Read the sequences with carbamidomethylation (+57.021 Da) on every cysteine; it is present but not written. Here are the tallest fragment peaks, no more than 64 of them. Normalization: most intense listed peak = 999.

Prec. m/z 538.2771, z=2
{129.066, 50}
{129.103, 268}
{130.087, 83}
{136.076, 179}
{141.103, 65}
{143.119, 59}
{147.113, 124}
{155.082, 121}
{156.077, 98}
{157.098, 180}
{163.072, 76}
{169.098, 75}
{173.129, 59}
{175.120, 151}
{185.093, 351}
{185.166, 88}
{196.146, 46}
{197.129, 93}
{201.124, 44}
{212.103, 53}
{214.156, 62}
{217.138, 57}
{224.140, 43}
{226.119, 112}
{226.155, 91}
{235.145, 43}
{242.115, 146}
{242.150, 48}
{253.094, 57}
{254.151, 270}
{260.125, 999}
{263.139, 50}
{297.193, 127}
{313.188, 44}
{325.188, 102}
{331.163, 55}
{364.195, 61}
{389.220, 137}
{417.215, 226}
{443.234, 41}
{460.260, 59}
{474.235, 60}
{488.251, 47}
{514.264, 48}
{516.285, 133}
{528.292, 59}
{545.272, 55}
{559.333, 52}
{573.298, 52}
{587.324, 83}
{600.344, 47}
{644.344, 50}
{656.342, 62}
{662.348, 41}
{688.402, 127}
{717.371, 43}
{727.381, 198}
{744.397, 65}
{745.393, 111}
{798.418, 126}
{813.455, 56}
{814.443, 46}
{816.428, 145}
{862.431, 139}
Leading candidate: APGVYVGTAPSG
Confidence: very high
Modifications: none
Formula: C48H74N12O16
Calculated monoisotopic mass: 1074.5346 Da
Matched intensity: 49%
Bonds covered: 9 of 11
Observed mass: 1074.540 Da
Fragment matches: {"260.125": "y(3)", "254.151": "PGV internal", "417.215": "PGVY internal", "727.381": "b(8)-H2O", "136.076": "imm(Y)", "242.115": "y(3)-H2O", "816.428": "b(9)", "516.285": "PGVYV internal", "297.193": "a(4)", "798.418": "b(9)-H2O", "226.119": "b(3)", "745.393": "b(8)", "325.188": "b(4)", "587.324": "b(6)", "163.072": "y(2)", "169.098": "b(2)", "141.103": "a(2)", "460.260": "a(5)", "331.163": "y(4)", "644.344": "b(7)", "488.251": "b(5)"}

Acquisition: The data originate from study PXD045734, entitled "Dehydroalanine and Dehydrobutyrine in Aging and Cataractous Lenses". The sample was obtained from Homo sapiens. Experimental condition: material: lens fiber cells; extract: urea-insoluble fraction; lens region: outer nucleus. Proteins were cut into peptides with trypsin. Fragmentation: HCD; instrument: Q Exactive.